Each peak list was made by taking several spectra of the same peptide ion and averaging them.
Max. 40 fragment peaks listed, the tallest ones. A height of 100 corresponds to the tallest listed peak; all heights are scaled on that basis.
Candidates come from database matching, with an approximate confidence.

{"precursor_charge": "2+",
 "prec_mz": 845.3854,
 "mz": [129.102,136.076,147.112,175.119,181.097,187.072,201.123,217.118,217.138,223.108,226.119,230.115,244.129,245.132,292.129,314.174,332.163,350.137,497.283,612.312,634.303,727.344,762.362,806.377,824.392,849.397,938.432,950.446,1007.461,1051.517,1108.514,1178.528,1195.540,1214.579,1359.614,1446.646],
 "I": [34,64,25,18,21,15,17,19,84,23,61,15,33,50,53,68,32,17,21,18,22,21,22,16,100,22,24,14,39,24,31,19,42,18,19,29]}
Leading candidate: MLSYSTGTSGAGSDVEK - 99%
PTMs: none
Chemical formula: C69H112N18O29S
Calculated mass: 1688.7563 Da
From protein: Phosphate acetyltransferase (pta, P0A9M8)
Order not shown by the fragments: M1-L2, G10-A11, G12-E16
Assigned peaks: y1 = 147.11; y6 = 634.30; y8 = 762.36; y9 = 849.40; y10 = 950.45; y11 = 1007.46; y12 = 1108.51; y13 = 1195.54; b2 = 245.13; b3 = 332.16; y1-H2O = 129.10; y13-NH3 = 1178.53; a2 = 217.14; LS internal = 201.12; immonium Y = 136.08

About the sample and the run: Species of origin: Escherichia coli. The method of fragmentation was HCD.